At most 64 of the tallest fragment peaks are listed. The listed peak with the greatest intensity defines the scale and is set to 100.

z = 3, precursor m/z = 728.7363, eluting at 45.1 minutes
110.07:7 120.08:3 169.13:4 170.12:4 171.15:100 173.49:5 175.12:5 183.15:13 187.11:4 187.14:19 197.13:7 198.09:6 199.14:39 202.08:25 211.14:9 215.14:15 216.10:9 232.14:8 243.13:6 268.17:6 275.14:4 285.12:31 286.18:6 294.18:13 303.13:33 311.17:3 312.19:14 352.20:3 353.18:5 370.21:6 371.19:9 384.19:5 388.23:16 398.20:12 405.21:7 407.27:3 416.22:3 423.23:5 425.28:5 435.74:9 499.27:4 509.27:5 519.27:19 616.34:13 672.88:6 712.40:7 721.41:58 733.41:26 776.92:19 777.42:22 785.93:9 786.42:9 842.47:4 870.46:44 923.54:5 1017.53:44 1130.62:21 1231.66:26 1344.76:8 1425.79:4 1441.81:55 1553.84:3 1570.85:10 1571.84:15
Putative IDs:
1. VVSNTIEPLTLFHK[+86.0368]MGVGR [0.90]
Modified residues: hydroxyisobutyrylation on K14 | Precursor mass error: +4.5 ppm | Bonds covered: 15 of 18 | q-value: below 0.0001 | Taxon: Mus musculus | Stretches of unproven order: N4-T5, G16-V17
Interpreted peaks:
110.07 7 Imm-H
120.08 3 Imm-F
169.13 4 ?
170.12 4 ?
171.15 100 a2+
173.49 5 ?
175.12 5 y1+
183.15 13 int. PL-CO
187.11 4 int. VS
187.14 19 int. TI-CO
197.13 7 int. TI-H2O
198.09 6 int. NT-H2O
199.14 39 b2+
202.08 25 int. SN
211.14 9 int. PL
215.14 15 int. TI
216.10 9 int. NT
232.14 8 y2+
243.13 6 int. IE
268.17 6 b3-H2O+
275.14 4 ?
285.12 31 int. SNT-H2O
286.18 6 b3+
294.18 13 int. PLT-H2O
303.13 33 int. SNT
311.17 3 ?
312.19 14 int. PLT
352.20 3 int. HK[+86.0368]
353.18 5 ?
370.21 6 ?
371.19 9 ?
384.19 5 ?
388.23 16 y4+
398.20 12 ?
405.21 7 ?
407.27 3 ?
416.22 3 int. SNTI
423.23 5 ?
425.28 5 int. PLTL
435.74 9 y7++
499.27 4 int. FHK[+86.0368]
509.27 5 y8++
519.27 19 y5+
616.34 13 y10++
672.88 6 y11++
712.40 7 y12-H2O++
721.41 58 y12++
733.41 26 y6+
776.92 19 y13-H2O++
777.42 22 y13-H2O++ 13C
785.93 9 y13++
786.42 9 y13++ 13C
842.47 4 y14++
870.46 44 y7+
923.54 5 ?
1017.53 44 y8+
1130.62 21 y9+
1231.66 26 y10+
1344.76 8 y11+
1425.79 4 ?
1441.81 55 y12+
1553.84 3 ?
1570.85 10 y13+
1571.84 15 y13+ 13C

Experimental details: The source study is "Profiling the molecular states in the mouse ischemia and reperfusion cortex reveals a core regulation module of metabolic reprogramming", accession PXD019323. The origin of the sample is Mus musculus. The protease here was trypsin. MS2 spectra: HCD, acquired on Q Exactive Plus.